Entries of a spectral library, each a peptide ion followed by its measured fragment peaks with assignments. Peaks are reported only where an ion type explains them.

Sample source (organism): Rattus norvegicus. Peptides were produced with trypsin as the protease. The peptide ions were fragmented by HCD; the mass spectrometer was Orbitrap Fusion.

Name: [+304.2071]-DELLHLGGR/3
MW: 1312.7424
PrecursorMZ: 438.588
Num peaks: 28
157.108 2 y1-H2O
158.092 22 y1-NH3
171.113 3 LG internal
175.119 26 y1
215.114 11 y2-NH3
223.155 30 LH-CO internal
232.140 5 y2
251.150 45 LH internal
270.156 24 y5 2+
272.135 18 y3-NH3
289.162 55 y3
305.214 7 tag ion
364.234 8 LLH internal
365.193 3 HLGG internal
385.219 13 y4-NH3
402.246 87 y4
420.241 49 b1
521.289 25 a2
522.278 7 y5-NH3
539.305 46 y5
549.284 100 b2
634.373 22 a3
652.389 16 y6
662.368 54 b3
747.457 5 a4
765.473 6 y7
775.452 17 b4
894.515 4 y8
Assignment confidence: 99%

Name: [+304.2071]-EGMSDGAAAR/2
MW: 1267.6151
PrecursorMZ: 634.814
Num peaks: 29
157.108 3 y1-H2O
158.092 10 y1-NH3
175.119 31 y1
200.103 2 GAA internal
229.129 8 y2-NH3
246.156 3 y2
260.088 2 SDG internal
271.140 2 GAAA internal
300.167 7 y3-NH3
305.214 6 tag ion
317.193 3 y3
388.231 3 y4
406.262 2 a1
428.225 4 y5-NH3
434.257 10 b1
445.252 100 y5
491.279 5 b2
560.279 3 y6
594.323 2 a3
622.318 9 b3
625.808 3 precursor-H2O 2+
647.310 4 y7
709.350 3 b4
824.377 13 b5
835.372 22 y9
881.399 9 b6
924.440 3 a7
952.436 8 b7
1023.473 5 b8
Assignment confidence: 99%

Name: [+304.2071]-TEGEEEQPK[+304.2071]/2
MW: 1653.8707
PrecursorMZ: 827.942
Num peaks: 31
259.093 2 EE internal
305.214 15 tag ion
378.267 3 a1
406.262 16 b1
445.156 2 EGEE internal
451.320 12 y1
507.310 3 a2
535.305 12 b2
548.373 100 y2
592.327 4 b3
658.421 6 y3-H2O
659.404 9 y3-NH3
676.431 7 y3
693.374 4 a4
721.368 13 b4
787.463 2 y4-H2O
805.474 6 y4
818.937 5 precursor-H2O 2+
822.416 5 a5
850.411 16 b5
916.508 2 y5-H2O
934.516 5 y5
951.459 4 a6
961.443 2 b6-H2O
979.453 24 b6
1079.516 8 a7
1089.501 2 b7-H2O
1107.512 37 b7
1120.580 6 y7
1204.566 2 b8
1249.620 2 y8
Assignment confidence: 99%

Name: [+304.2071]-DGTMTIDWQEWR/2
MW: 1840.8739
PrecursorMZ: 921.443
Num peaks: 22
158.092 7 y1-NH3
159.092 18 imm. W
175.119 31 y1
258.108 5 QE internal
305.214 19 tag ion
315.145 4 WQ internal
344.171 15 y2-NH3
361.198 40 y2
420.241 24 b1
490.242 4 y3
578.311 10 b3
618.299 4 y4
709.351 7 b4
787.352 5 y5-NH3
792.389 6 b5-H2O
804.378 100 y5
810.398 10 b5
919.403 5 y6
923.484 4 b6
1038.509 23 b7
1264.576 4 y9
1422.646 25 y11
Assignment confidence: 99%